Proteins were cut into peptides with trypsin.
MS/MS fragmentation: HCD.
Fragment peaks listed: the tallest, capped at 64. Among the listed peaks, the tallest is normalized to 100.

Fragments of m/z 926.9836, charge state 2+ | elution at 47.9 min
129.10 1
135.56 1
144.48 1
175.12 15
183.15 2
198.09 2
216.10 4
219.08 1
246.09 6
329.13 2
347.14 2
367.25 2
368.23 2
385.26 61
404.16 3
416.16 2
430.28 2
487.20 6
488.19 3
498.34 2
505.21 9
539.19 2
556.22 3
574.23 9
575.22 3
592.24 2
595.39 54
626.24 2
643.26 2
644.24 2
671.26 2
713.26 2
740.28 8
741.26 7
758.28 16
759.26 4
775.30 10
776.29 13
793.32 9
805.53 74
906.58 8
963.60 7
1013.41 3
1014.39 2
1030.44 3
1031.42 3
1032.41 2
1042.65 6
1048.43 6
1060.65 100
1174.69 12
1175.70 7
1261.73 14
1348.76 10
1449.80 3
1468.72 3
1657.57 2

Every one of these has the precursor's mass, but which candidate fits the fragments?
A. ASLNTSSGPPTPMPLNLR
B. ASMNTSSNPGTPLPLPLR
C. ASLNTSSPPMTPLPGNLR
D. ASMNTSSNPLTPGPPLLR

Answer: B
Ion types: b and y; matched: 1 for A, 18 for B, 1 for C and 13 for D.

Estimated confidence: 99%
Interpreted peaks:
y1+: 175.12
internal-NT-H2O: 198.09
internal-NT: 216.10
internal-SM: 219.08
internal-MN: 246.09
internal-MNT-H2O: 329.13
internal-MNT: 347.14
y3-H2O+: 367.25
y3-NH3+: 368.23
y3+: 385.26
b4+: 404.16
b5-H2O+: 487.20
b5-NH3+: 488.19
y4+: 498.34
b5+: 505.21
b6-H2O+: 574.23
b6-NH3+: 575.22
b6+: 592.24
y5+: 595.39
b8-H2O+: 775.30
b8-NH3+: 776.29
b8+: 793.32
y7+: 805.53
y8+: 906.58
y9+: 963.60
b11-H2O+: 1030.44
b11-NH3+: 1031.42
y10-H2O+: 1042.65
b11+: 1048.43
y10+: 1060.65
y11+: 1174.69
y12+: 1261.73
y13+: 1348.76
y14+: 1449.80
b15+: 1468.72